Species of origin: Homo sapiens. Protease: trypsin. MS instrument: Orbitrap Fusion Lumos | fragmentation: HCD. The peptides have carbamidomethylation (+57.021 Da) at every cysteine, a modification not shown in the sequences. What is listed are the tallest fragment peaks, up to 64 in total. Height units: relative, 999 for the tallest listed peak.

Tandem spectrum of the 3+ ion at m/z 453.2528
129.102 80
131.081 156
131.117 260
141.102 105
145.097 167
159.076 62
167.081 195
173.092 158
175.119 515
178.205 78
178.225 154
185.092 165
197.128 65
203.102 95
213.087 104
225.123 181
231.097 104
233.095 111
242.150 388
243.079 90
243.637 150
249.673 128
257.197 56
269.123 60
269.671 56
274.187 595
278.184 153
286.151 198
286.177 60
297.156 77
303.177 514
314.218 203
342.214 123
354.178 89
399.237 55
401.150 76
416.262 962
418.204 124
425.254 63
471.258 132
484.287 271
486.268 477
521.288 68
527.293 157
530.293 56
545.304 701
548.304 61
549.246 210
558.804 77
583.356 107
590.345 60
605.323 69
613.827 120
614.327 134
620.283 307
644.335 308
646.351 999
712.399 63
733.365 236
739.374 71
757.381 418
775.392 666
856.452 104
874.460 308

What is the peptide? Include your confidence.
  LQK(gg)VETEIQR, probability 99%

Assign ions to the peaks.
175.12 -> y1 | 303.18 -> y2 | 416.26 -> y3 | 545.30 -> y4 | 646.35 -> y5 | 775.39 -> y6 | 874.46 -> y7 | 558.80 -> y8 2+ | 242.15 -> b2 | 484.29 -> b3 | 583.36 -> b4 | 712.40 -> b5 | 286.15 -> y2-NH3 | 399.24 -> y3-NH3 | 527.29 -> y4-H2O | 757.38 -> y6-H2O | 856.45 -> y7-H2O | 613.83 -> y9-H2O 2+ | 225.12 -> b2-NH3 | 203.10 -> internal-ET-CO | 213.09 -> internal-ET-H2O | 231.10 -> internal-ET | 314.22 -> internal-K(gg)V-CO | 342.21 -> internal-K(gg)V | 471.26 -> internal-K(gg)VE | 614.33 -> y9-H2O 2+ M+1

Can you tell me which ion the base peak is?
What appears at m/z 646.351 is y5, namely the last 5 residues (TEIQR), charge 1+.

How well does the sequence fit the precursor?
+0.3 ppm, based on a calculated m/z of 453.2527.

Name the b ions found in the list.
b2, b3, b4 and b5.